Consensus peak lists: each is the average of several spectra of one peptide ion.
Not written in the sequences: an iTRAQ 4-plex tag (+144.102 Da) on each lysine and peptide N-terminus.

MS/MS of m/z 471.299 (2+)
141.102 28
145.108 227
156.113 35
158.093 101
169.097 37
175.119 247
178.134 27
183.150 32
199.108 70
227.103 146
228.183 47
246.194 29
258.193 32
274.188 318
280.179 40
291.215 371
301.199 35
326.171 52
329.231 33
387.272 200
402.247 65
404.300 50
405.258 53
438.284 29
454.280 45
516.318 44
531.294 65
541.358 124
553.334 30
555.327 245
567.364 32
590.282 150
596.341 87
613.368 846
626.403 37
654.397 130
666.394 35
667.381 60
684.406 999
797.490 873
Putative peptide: IAPEVLR [confident]
Mods: only the fixed ones; Calculated monoisotopic mass: 940.5828 Da; Protein: Calcium-dependent protein kinase 1 (CDPK1, P62344)
Annotation: y1 = 175.119; y3 = 387.272; y4 = 516.318; y5 = 613.368; y6 = 684.406; b1 = 258.193; b2 = 329.231; b4 = 555.327; b5 = 654.397; y1-NH3 = 158.093; y5-NH3 = 596.341; y6-H2O = 666.394; y6-NH3 = 667.381; a5 = 626.403; internal AP-CO = 141.102; internal AP = 169.097; internal PE-CO = 199.108; internal PE = 227.103; internal PEV = 326.171; tag ion = 145.108

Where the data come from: organism=Plasmodium falciparum. Fragmentation was done with HCD.